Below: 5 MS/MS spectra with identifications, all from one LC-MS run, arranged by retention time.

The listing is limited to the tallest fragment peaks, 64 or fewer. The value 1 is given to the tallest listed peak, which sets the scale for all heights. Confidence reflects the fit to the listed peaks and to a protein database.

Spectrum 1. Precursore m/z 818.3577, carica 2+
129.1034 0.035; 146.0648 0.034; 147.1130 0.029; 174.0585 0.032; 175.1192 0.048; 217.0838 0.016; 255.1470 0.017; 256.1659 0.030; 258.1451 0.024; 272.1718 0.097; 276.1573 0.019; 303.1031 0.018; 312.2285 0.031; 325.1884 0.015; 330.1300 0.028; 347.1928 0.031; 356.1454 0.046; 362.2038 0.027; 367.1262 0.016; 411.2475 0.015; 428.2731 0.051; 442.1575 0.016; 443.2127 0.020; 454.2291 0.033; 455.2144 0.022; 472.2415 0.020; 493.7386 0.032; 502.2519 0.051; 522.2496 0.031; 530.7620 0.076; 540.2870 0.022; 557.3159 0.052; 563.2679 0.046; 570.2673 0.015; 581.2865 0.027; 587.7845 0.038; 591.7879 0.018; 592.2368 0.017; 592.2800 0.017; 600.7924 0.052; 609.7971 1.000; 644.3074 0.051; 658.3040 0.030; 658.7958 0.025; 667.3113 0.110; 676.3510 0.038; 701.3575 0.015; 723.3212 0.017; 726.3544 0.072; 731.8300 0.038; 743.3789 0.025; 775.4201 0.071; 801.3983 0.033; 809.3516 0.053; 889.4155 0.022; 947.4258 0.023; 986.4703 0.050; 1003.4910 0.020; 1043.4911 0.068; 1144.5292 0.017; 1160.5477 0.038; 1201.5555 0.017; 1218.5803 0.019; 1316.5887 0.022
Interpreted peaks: 609.7971 [y11^2]; 272.1718 [y2]; 530.7620 [y9^2]; 726.3544 [y6-NH3]; 1043.4911 [y9-NH3]; 809.3516 [precursor-H2O^2]; 557.3159 [y4]; 600.7924 [y11-H2O^2]; 428.2731 [y3]; 502.2519 [y8^2]; 986.4703 [y8-NH3]; 175.1192 [y1]; 493.7386 [y8-NH3^2]; 522.2496 [y9-NH3^2]; 658.3040 [y12-NH3^2]; 581.2865 [y10^2]; 743.3789 [y6]; 540.2870 [y4-NH3]; 889.4155 [y7-NH3]; 1003.4910 [y8]; 1218.5803 [y11]; 1201.5555 [y11-NH3]; 1144.5292 [y10-NH3]; 255.1470 [y2-NH3]; 411.2475 [y3-NH3]
Candidates, best first:
1) [Carbamyl]-MENGTGPYGEERPR, 90%
Mods: carbamylation on the N-terminus | Calculated monoisotopic mass: 1634.7107 Da | Explained intensity: 63% | Taxon: Homo sapiens

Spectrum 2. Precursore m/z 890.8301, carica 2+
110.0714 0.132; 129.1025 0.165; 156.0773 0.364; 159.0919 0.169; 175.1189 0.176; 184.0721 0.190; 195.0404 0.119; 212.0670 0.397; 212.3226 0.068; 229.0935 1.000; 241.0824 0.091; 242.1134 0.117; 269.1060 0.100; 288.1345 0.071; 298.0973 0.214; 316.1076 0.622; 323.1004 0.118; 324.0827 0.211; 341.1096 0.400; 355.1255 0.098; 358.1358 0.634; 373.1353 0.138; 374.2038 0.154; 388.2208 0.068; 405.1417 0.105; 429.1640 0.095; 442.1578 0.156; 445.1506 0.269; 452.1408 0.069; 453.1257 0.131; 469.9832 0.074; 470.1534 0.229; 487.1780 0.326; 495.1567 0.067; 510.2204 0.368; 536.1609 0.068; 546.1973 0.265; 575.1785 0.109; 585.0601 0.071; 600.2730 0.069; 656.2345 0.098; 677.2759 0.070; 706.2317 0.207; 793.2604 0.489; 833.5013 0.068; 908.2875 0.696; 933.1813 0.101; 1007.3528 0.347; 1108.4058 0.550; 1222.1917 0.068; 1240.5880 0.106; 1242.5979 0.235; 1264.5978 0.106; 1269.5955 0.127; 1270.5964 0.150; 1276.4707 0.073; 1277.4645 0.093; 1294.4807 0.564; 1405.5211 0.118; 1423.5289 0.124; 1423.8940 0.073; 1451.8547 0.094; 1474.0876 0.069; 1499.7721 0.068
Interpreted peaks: 229.0935 [b2]; 908.2875 [y7]; 358.1358 [b3]; 316.1076 [y2]; 1294.4807 [y10]; 1108.4058 [y9]; 793.2604 [y6]; 341.1096 [b3-NH3]; 212.0670 [b2-NH3]; 156.0773 [y1]; 1007.3528 [y8]; 487.1780 [b4]; 445.1506 [y3]; 546.1973 [y4]; 470.1534 [b4-NH3]; 298.0973 [y2-H2O]; 706.2317 [y5]; 159.0919 [Imm-W]; 373.1353 [internal NEE]; 110.0714 [Imm-H]; 1423.5289 [y11]; 1405.5211 [y11-H2O]; 355.1255 [internal NEE-H2O]; 656.2345 [b5-NH3]; 1277.4645 [y10-H2O+i]; 1276.4707 [y10-H2O]; 288.1345 [internal WT]
Candidates, best first:
1) NNEEWTVDSC[Carbamidomethyl]TEC[Carbamidomethyl]H, 99%
Mods: carbamidomethylation on C10 and carbamidomethylation on C13 | Calculated monoisotopic mass: 1779.6465 Da | Explained intensity: 67% | Taxon: Homo sapiens

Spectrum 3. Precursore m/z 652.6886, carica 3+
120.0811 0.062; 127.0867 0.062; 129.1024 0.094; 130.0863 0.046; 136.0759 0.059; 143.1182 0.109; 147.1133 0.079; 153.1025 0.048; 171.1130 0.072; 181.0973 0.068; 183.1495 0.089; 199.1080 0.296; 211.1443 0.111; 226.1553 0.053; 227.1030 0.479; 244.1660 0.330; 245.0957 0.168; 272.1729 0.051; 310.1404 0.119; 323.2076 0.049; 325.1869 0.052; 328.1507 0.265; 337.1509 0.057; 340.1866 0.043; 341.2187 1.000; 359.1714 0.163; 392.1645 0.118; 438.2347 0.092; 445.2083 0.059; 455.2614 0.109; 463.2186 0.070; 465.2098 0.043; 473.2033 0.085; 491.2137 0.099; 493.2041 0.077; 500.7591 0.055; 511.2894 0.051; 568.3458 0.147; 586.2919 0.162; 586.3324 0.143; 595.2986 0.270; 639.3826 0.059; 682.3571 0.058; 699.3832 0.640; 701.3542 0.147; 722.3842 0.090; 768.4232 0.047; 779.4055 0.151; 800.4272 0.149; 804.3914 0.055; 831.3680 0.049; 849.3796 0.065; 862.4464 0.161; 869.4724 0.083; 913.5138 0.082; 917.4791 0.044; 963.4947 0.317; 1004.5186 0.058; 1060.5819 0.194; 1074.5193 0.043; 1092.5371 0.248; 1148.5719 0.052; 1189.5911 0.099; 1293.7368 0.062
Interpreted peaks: 341.2187 [y3]; 699.3832 [y6]; 227.1030 [internal PE]; 244.1660 [y2]; 963.4947 [y8]; 199.1080 [internal PE-CO]; 595.2986 [y10^2]; 328.1507 [internal PET]; 1092.5371 [y9]; 359.1714 [internal PFN]; 586.2919 [y10-H2O^2]; 862.4464 [y7]; 310.1404 [internal PET-H2O]; 211.1443 [internal IP]; 455.2614 [y4]; 1189.5911 [y10]; 491.2137 [internal PETY]; 129.1024 [y1-H2O]; 438.2347 [y4-NH3]; 183.1495 [internal IP-CO]; 147.1133 [y1]; 171.1130 [y3^2]; 120.0811 [Imm-F]; 136.0759 [Imm-Y]; 682.3571 [y6-NH3]; 226.1553 [y2-H2O]; 323.2076 [y3-H2O]; 130.0863 [y1-NH3]; 340.1866 [internal IPE]; 1074.5193 [y9-H2O]
Candidates, best first:
1) [Acetyl]-QLEIKIPETYPFNPPK, 99%
Mods: acetylation on the N-terminus | Calculated monoisotopic mass: 1955.0404 Da | Explained intensity: 67% | Taxon: Homo sapiens

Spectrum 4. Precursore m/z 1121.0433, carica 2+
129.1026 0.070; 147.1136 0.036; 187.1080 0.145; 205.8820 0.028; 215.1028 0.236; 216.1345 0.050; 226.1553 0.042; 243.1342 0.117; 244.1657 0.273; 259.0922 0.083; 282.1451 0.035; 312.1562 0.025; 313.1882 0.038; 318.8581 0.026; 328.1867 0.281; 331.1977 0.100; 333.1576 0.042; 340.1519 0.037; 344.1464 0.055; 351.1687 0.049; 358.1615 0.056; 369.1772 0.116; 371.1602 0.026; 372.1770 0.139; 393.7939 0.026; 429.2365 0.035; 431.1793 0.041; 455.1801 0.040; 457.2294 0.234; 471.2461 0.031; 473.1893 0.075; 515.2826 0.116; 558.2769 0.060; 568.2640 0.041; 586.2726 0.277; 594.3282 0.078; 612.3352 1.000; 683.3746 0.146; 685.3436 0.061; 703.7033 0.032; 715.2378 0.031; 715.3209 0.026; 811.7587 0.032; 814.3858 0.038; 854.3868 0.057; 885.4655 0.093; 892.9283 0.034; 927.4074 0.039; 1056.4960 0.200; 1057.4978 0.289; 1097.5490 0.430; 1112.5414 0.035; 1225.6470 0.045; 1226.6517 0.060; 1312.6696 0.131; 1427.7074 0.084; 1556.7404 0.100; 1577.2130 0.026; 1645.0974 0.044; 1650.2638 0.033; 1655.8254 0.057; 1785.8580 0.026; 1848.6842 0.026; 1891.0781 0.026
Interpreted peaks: 612.3352 [y6]; 1097.5490 [y11]; 328.1867 [b3]; 586.2726 [b5]; 244.1657 [y2]; 215.1028 [b2]; 457.2294 [b4]; 683.3746 [y7]; 187.1080 [a2]; 372.1770 [internal IEE]; 1312.6696 [y13]; 243.1342 [internal IE]; 515.2826 [y5]; 369.1772 [internal PPSS]; 1556.7404 [y15]; 331.1977 [y3]; 885.4655 [y9]; 1427.7074 [y14]; 259.0922 [internal EE]; 594.3282 [y6-H2O]; 473.1893 [internal EVED]; 129.1026 [y1-H2O]; 685.3436 [b6]; 1226.6517 [y12+i]; 558.2769 [a5]; 1655.8254 [y16]; 358.1615 [internal EEV]; 344.1464 [internal VED]; 216.1345 [internal SK]; 1225.6470 [y12]; 226.1553 [y2-H2O]; 568.2640 [b5-H2O]; 431.1793 [internal VEDS]; 814.3858 [b7]; 313.1882 [y3-H2O]; 340.1519 [internal EEV-H2O]; 147.1136 [y1]; 429.2365 [a4]; 1112.5414 [precursor-NH3^2]; 282.1451 [internal PPS]; 892.9283 [y17^2]; 471.2461 [internal VIEE]
Candidates, best first:
1) DVIEEVEDSKPDTTAPPSSPK, 99%
Mods: none | Calculated monoisotopic mass: 2240.0696 Da | Explained intensity: 82% | Taxon: Homo sapiens

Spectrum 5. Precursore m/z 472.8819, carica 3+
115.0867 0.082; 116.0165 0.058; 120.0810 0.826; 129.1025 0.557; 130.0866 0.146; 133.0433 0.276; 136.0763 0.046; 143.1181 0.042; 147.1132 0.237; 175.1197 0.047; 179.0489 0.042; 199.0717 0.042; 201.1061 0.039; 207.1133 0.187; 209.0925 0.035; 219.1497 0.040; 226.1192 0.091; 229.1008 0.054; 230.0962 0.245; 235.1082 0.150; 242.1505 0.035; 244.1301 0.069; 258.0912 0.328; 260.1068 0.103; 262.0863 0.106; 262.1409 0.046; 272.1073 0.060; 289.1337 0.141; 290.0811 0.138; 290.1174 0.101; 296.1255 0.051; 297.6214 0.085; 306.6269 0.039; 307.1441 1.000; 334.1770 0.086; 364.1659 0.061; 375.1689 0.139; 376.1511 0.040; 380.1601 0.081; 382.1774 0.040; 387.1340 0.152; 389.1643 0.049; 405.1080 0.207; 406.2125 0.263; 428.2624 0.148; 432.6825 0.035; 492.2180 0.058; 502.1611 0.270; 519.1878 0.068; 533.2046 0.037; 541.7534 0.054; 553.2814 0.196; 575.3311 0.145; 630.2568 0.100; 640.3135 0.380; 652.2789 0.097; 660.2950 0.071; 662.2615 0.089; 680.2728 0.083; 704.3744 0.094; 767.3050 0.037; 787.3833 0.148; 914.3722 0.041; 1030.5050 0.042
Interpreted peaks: 307.1441 [y2]; 120.0810 [Imm-F]; 129.1025 [y1-H2O]; 640.3135 [y5]; 258.0912 [b2]; 133.0433 [Imm-C(cam)]; 502.1611 [b4]; 406.2125 [y3]; 230.0962 [a2]; 147.1132 [y1]; 405.1080 [internal C[Carbamidomethyl]ED]; 553.2814 [y4]; 207.1133 [internal FS-CO]; 387.1340 [b3]; 235.1082 [internal FS]; 787.3833 [y6]; 130.0866 [y1-NH3]; 289.1337 [y2-H2O]; 290.0811 [internal C[Carbamidomethyl]E]; 262.0863 [internal C[Carbamidomethyl]E-CO]; 260.1068 [internal VC[Carbamidomethyl]]; 290.1174 [y2-NH3]; 630.2568 [b5]; 334.1770 [internal SFV]; 380.1601 [b6-H2O^2]; 660.2950 [y10^2]; 244.1301 [internal DK]; 364.1659 [internal FSF-H2O]; 389.1643 [b6^2]; 1030.5050 [y8]; 382.1774 [internal FSF]; 306.6269 [b5-H2O^2]; 533.2046 [internal C[Carbamidomethyl]EDK]; 432.6825 [b7^2]
Candidates, best first:
1) PC[Carbamidomethyl]EDKFSFVC[Carbamidomethyl]K, 99%
Mods: carbamidomethylation on C2 and carbamidomethylation on C10 | Calculated monoisotopic mass: 1415.6214 Da | Explained intensity: 78% | Taxon: Homo sapiens

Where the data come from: The analysed material came from Homo sapiens. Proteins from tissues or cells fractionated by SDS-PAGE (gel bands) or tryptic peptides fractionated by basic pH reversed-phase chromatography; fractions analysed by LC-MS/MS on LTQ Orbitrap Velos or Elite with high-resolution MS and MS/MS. Conditions of this sample: clinical group: histologically normal; time: adult; material: pancreas; extract: basic reversed-phase peptide fractionation; method: basic reversed-phase fractionation, LTQ Orbitrap Elite; fraction: 13. The experiment used HCD for fragmentation.